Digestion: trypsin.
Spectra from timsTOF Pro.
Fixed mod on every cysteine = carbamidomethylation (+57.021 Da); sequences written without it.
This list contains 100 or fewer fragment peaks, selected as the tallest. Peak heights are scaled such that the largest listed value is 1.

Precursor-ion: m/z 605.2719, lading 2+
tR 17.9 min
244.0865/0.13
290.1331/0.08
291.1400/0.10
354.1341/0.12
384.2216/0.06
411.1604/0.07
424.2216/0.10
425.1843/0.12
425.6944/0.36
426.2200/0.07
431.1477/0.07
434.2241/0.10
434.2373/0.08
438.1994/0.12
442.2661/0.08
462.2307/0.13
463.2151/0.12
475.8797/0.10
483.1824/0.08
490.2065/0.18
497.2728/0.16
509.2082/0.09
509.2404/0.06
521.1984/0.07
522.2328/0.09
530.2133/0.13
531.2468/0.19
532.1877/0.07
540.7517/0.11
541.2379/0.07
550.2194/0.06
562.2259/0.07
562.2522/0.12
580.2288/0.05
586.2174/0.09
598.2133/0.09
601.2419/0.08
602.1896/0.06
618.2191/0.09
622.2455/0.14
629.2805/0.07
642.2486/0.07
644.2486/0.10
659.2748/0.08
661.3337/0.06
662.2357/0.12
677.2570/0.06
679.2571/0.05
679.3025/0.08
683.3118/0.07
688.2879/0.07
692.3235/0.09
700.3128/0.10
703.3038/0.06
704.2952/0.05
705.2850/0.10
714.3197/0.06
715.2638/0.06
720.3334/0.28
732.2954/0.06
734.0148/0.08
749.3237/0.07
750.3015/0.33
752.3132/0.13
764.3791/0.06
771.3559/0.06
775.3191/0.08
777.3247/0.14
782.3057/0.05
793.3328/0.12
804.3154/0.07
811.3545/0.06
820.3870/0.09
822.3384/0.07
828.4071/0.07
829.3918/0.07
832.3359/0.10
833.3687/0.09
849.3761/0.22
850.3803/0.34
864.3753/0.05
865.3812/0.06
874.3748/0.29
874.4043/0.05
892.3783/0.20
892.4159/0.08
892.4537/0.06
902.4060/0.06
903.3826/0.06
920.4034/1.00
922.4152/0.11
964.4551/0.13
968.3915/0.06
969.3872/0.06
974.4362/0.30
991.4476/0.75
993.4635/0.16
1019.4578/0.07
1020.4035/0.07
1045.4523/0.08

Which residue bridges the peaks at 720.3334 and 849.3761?
Delta = 129.0427; match: glutamate (E) (residue mass 129.0426).

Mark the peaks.
290.13 y3 +AAE
490.21 y5 +EA
968.39 y10
462.23 b5
720.33 b8 +SGN
849.38 b9 +E
920.40 b10 +A
991.45 b11 +A
644.25 y7-17
531.25 b6-18
703.30 b8-17
832.34 b9-17
902.41 b10-18
903.38 b10-17
974.44 b11-17
1045.45 b12-17
434.24 a5
892.42 a10
969.39 y10 iso1

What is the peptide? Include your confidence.
VAAGYSGNEAAAE
Certainty: almost certain

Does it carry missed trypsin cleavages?
None.

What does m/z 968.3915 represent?
You are looking at y10 at m/z 968.3915, which corresponds to the last 10 residues (GYSGNEAAAE), charge 1+.